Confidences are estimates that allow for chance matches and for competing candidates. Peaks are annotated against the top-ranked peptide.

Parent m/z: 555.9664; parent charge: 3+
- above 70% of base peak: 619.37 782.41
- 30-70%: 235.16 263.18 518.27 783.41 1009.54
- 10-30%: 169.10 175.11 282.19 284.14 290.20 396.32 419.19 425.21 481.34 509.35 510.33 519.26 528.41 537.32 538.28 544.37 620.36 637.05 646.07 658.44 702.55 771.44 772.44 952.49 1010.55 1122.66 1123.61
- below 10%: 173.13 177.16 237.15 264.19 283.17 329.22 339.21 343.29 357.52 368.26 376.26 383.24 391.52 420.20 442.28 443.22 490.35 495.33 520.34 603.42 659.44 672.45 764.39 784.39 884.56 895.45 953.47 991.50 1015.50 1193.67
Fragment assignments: 175.11 (y1), 235.16 (a2), 237.15 (b4^2), 263.18 (b2), 290.20 (y2), 329.22 (b6^2), 376.26 (b3), 419.19 (y3), 420.20 (y3+i), 518.27 (y4), 519.26 (y4+i), 544.37 (b5), 619.37 (y5), 620.36 (y5+i), 637.05 (y12-18^2), 646.07 (y12^2), 702.55 (y13^2), 764.39 (y6-18), 771.44 (b8), 772.44 (b8+i), 782.41 (y6), 783.41 (y6+i), 884.56 (b9), 895.45 (y7), 952.49 (y8), 953.47 (y8+i), 991.50 (y9-18), 1009.54 (y9), 1010.55 (y9+i), 1122.66 (y10), 1123.61 (y10+i), 1193.67 (y11)
Peptide call: VYIPALGGIYTVEDR 0.99
Modified residues: none; Precursor mass error: -0.0 ppm; Matched intensity: 70%; Bonds covered: 13 of 14; Residues whose order the peaks leave open: V1-Y2

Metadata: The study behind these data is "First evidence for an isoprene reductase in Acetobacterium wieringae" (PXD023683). The sample: organism: enrichment culture (Acetobacterium wieringae and Comamonas sp.); material: cells; medium: H2/bicarbonate minimal medium; treatment: no isoprene; time: 10 days. The enzyme used for digestion was trypsin. MS2 spectra: HCD, acquired on Orbitrap Fusion Lumos. Fragment tolerance: 0.5 m/z.